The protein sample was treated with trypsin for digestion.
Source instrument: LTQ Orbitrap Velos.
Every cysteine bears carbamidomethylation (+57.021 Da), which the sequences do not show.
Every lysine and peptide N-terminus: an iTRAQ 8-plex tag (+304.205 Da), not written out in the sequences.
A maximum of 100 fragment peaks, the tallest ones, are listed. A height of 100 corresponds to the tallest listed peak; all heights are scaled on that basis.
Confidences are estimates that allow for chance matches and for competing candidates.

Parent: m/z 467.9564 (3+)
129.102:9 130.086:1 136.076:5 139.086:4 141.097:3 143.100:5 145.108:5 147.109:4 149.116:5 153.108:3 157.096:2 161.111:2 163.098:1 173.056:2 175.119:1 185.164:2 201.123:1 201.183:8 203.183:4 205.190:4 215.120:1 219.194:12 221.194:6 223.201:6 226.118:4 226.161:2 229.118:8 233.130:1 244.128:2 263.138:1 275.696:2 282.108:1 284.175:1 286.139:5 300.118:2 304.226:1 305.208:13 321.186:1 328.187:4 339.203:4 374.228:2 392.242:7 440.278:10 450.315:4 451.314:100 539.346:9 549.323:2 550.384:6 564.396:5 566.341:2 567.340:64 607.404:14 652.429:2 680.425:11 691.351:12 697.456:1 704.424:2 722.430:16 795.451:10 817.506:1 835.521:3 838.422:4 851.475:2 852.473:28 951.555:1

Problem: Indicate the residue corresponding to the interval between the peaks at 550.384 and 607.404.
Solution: The difference is 57.020, which corresponds to glycine (G), residue mass 57.021.

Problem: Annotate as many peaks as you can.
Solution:
* 451.314 = y1
* 226.161 = y1²⁺
* 550.384 = y2
* 275.696 = y2²⁺
* 607.404 = y3
* 722.430 = y4
* 835.521 = y5
* 567.340 = b2
* 680.425 = b3
* 795.451 = b4
* 852.473 = b5
* 704.424 = y4-H2O
* 817.506 = y5-H2O
* 440.278 = a1
* 539.346 = a2
* 652.429 = a3
* 129.102 = int(GV-CO)
* 157.096 = int(GV)
* 173.056 = int(DG)
* 201.123 = int(LD-CO)
* 229.118 = int(LD)
* 286.139 = int(LDG)
* 328.187 = int(VLD)
* 136.076 = imm Y

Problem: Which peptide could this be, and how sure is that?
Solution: YVLDGVK, 98%

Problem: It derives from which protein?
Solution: Peptidase M24 domain-containing protein (PTTT1_LOCUS14708, A0A8J9S3K0), residues 100 to 106.

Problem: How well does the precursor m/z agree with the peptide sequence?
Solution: Theoretical m/z 467.9569; mass error -1.1 ppm.